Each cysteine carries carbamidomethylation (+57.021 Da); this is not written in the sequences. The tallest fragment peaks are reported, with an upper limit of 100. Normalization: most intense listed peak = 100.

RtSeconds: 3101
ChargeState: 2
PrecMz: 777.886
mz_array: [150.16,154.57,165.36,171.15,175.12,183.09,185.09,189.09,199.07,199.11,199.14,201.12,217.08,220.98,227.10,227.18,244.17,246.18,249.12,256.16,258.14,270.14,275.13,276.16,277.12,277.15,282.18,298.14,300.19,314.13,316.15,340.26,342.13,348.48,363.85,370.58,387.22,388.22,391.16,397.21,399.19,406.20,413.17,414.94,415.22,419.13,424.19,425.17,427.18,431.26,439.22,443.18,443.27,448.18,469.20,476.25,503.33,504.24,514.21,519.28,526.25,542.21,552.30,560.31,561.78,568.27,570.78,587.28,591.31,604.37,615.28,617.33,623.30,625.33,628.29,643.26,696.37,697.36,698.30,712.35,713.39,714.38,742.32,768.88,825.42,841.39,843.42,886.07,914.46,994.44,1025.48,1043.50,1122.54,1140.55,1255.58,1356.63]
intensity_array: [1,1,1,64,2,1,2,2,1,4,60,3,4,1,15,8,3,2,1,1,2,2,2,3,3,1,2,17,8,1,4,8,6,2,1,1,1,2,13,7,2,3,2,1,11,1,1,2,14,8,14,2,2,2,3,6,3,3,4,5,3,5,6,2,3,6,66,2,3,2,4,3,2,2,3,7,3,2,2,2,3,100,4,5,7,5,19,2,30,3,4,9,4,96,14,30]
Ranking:
#1 VVTDPEAEPGEGQVK (secure, 99%)
Matched intensity: 79%; Bonds covered: 11 of 14; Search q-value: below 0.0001; From protein: Isocitrate dehydrogenase [NADP] (icd, O67480); Organism: Aquifex aeolicus
Ions assigned: y2 +VK (246.18); y4 +GQ (431.26); y5 +E (560.31); y6 +G (617.33); y7 +P (714.38); y8 +E (843.42); y9 +A (914.46); y10 +E (1043.50); y11 +P (1140.55); y11 2+ (570.78); y12 +D (1255.58); y12 2+ (628.29); y13 +T (1356.63); b2 +VV (199.14); b3 +T (300.19); b4 +D (415.22); b7 +PEA (712.35); b8 +E (841.39); y7-H2O (696.37); y8-H2O (825.42); y11-H2O (1122.54); y11-H2O 2+ (561.78); b3-H2O (282.18); b4-H2O (397.21); b6-H2O (623.30); a2 (171.15); precursor-H2O 2+ (768.88); internal-TD-CO (189.09); internal-TD-H2O (199.07); internal-PE-CO (199.11); internal-VT (201.12); internal-TD (217.08); internal-PE (227.10); internal-PEA (298.14); internal-TDP (314.13); internal-VTD (316.15); internal-DPE (342.13); internal-DPEA (413.17); internal-PEAE (427.18); internal-TDPE (443.18); internal-PGEGQ (469.20); internal-PGEGQV (568.27)

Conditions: Taxonomy: Aquifex aeolicus. Experimental condition: strain: VF5; material: cells; medium: SME mineral medium with thiosulfate under H2/CO2; time: late exponential phase; extract: total protein extract (5% SDS), S-Trap digestion. The sample was digested using trypsin. Setup: Q Exactive, HCD.